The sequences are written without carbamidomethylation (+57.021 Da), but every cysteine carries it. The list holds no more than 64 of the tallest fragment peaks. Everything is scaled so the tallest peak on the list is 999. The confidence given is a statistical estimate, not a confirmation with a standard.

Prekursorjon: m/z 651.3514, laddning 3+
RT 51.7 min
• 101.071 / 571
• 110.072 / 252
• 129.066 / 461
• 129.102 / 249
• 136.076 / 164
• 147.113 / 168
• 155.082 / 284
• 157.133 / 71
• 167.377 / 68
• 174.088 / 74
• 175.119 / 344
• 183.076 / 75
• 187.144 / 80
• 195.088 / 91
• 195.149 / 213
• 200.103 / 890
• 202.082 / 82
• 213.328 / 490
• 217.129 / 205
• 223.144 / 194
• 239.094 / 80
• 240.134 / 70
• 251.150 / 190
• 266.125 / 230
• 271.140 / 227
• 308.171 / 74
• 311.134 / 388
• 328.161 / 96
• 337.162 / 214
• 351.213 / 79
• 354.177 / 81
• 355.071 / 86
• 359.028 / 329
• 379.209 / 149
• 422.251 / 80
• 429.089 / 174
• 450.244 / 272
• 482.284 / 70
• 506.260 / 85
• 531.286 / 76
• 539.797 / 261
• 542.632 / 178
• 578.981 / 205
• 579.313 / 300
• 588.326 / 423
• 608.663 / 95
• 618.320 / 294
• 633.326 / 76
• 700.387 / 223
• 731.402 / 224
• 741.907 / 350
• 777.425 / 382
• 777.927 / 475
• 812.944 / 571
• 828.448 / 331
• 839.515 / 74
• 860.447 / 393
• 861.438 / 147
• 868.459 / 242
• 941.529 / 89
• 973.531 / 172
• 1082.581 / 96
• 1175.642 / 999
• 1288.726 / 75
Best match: GAAQAAGHLPHLQAFHVAR
Conf.: high
Other candidates: none found
Modified residues: none | Elemental formula: C87H134N30O22 | Precursor error: +1.8 ppm | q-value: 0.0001 | Protein: Methenyltetrahydrofolate synthase domain-containing protein (Mthfsd, Q3URQ7) | Location: 41-59 | Organism: Mus musculus | Measured neutral mass: 1951.032 Da
What each peak is:
101.071	a2
110.072	immonium H
129.066	b2
175.119	y1
195.088	internal-GH
200.103	b3
251.150	internal-HL
266.125	internal-AGH
271.140	internal-AAQ
308.171	internal-GHL
311.134	b4-NH3
328.161	b4
337.162	internal-AAGH
379.209	internal-HLQ
450.244	internal-HLQA
482.284	y4
506.260	b11(2+)
531.286	y9-NH3(2+)
539.797	y9(2+)
588.326	y10(2+)
608.663	y17(3+)
618.320	b13-NH3(2+)
700.387	y6
741.907	y13(2+)
777.425	y14(2+)
777.927	y14(2+) isotope
812.944	y15(2+)
828.448	y7
868.459	y16-NH3(2+)
941.529	y8
1175.642	y10
1288.726	y11

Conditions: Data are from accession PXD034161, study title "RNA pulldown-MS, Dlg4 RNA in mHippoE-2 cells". The sample comes from Mus musculus. Experimental condition: strain: mHippoE-2; material: hippocampal cell line lysate; extract: RNA pulldown, streptavidin-agarose, biotin elution. Digestion enzyme: trypsin. Spectrometer: Q Exactive HF.